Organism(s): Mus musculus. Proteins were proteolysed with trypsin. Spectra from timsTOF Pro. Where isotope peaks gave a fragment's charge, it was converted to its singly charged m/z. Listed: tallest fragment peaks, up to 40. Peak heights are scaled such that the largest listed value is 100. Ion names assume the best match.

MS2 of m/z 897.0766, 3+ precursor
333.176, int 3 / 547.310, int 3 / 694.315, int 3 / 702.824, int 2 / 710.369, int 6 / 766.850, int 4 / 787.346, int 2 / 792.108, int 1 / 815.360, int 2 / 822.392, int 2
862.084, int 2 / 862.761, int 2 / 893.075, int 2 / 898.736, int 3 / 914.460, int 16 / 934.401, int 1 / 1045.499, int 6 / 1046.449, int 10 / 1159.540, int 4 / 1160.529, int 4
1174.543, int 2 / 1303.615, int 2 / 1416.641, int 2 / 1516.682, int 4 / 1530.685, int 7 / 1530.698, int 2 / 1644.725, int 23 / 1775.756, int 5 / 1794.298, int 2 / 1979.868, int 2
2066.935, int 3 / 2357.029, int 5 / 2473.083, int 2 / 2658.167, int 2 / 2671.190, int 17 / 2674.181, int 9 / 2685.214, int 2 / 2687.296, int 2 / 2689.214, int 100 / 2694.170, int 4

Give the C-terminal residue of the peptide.
Lysine (K).

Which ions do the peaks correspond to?
333.176 y(3) +DAK | 547.310 y(4) +K[+86.0368] | 710.369 y(5) +Y | 914.460 y(7) +GF | 1045.499 y(8) +M | 1174.543 y(9) +E | 1416.641 y(11) +NQ | 1530.685 y(12) +N | 822.392 y(13)++ +I | 787.346 b(6) | 1046.449 b(8) +C[+57.0215]V | 1159.540 b(9) +I | 694.315 b(11)++ +NN | 1644.725 b(13) +QE | 1775.756 b(14) +M | 1979.868 b(16) +GF | 2357.029 b(18) +YK[+86.0368] | 2689.214 precursor

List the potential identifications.
  SWHNVYC[+57.0215]VINNQEMGFYK[+86.0368]DAK (confidence 90%)

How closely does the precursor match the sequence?
m/z calculated: 897.0773. Resulting error: -0.8 ppm.

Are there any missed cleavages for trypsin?
It has none.

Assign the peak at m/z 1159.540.
Peak m/z 1159.540 -> b(9): the first 9 residues (SWHNVYCVI), charge 1+.